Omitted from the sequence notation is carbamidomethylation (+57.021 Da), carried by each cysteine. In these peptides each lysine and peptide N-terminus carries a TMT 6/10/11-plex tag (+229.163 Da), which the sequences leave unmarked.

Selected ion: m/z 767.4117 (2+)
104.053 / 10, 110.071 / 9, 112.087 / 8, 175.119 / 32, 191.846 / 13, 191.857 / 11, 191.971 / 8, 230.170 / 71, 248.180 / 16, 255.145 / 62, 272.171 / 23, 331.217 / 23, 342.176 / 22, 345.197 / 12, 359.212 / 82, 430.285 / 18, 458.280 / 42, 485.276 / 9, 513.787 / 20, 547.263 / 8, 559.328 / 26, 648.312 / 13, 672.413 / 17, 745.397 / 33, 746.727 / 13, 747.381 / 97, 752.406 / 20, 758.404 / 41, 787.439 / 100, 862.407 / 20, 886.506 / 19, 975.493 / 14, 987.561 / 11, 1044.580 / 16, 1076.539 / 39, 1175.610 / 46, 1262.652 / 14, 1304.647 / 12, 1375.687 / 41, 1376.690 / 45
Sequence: EVTIDVTGMSPR - 99%
Molecular formula: C62[13C]4H113N16[15N]O22S; Calculated mass: 1532.8071 Da; Mass error: +1.1 ppm
Marked peaks: 104.053 [Imm-M], 112.087 [Imm-R-NH3], 175.119 [y_1+], 230.170 [intact tag], 255.145 [y_2-NH3+], 272.171 [y_2+], 331.217 [a_1+], 342.176 [y_3-NH3+], 359.212 [b_1+], 430.285 [a_2+], 458.280 [b_2+], 547.263 [y_5+], 559.328 [b_3+], 648.312 [y_6+], 672.413 [b_4+], 747.381 [y_7+], 758.404 [parent-H2O++], 787.439 [b_5+], 862.407 [y_8+], 886.506 [b_6+], 975.493 [y_9+], 987.561 [b_7+], 1044.580 [b_8+], 1076.539 [y_10+], 1175.610 [b_9+], 1262.652 [b_10+]

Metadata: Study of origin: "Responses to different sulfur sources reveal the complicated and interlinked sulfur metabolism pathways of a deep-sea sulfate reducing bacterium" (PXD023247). The sample under study is from Oceanidesulfovibrio marinus. Sample details: run type: fraction series; strain: CS1; material: cells. For digestion, trypsin was used. Acquired on Q Exactive Plus with HCD.